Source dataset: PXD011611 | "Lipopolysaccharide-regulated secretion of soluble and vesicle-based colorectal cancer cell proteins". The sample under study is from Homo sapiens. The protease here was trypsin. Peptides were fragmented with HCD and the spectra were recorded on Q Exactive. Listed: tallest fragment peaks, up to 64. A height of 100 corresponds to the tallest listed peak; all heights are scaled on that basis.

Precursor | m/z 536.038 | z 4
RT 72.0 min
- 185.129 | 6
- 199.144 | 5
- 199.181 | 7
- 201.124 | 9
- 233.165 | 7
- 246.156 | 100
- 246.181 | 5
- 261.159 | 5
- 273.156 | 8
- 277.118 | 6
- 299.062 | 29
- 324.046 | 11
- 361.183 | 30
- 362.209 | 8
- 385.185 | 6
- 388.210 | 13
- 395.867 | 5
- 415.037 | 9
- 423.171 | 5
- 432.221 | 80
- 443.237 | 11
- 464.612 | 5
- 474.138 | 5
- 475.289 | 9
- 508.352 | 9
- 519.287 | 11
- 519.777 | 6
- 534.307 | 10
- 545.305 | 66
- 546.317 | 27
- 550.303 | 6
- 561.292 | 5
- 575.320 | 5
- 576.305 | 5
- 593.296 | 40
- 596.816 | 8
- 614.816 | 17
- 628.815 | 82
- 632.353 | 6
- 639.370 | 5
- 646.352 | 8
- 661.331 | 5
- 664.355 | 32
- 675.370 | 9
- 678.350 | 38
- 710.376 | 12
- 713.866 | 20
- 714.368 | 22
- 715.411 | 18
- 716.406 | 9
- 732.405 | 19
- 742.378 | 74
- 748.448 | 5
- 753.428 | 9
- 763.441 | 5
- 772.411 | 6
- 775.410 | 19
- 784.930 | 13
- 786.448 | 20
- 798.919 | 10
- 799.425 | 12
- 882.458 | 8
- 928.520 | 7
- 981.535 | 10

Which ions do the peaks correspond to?
* 185.13 = int LA
* 233.17 = a2
* 246.16 = y2
* 261.16 = b2
* 273.16 = y5++
* 361.18 = y3
* 395.87 = b10+++
* 432.22 = y4
* 519.78 = b9++
* 545.31 = y5
* 593.30 = b10++
* 628.82 = b11++
* 678.35 = b12++
* 713.87 = b13++
* 714.37 = b13++ iso1
* 715.41 = y7
* 742.38 = b14++
* 786.45 = y8
* 798.92 = b15++
* 799.43 = b15++ iso1
* 882.46 = b7
* 981.54 = b8

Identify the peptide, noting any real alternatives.
LFNVDRHVGM[Oxidation]AVAGLLADAR [very high]

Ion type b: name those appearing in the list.
b2, b7, b8, b9, b10, b11, b12, b13, b14 and b15.

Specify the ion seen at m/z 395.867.
You are looking at b10+++ at m/z 395.867, which corresponds to the first 10 residues (LFNVDRHVGM), charge 3+.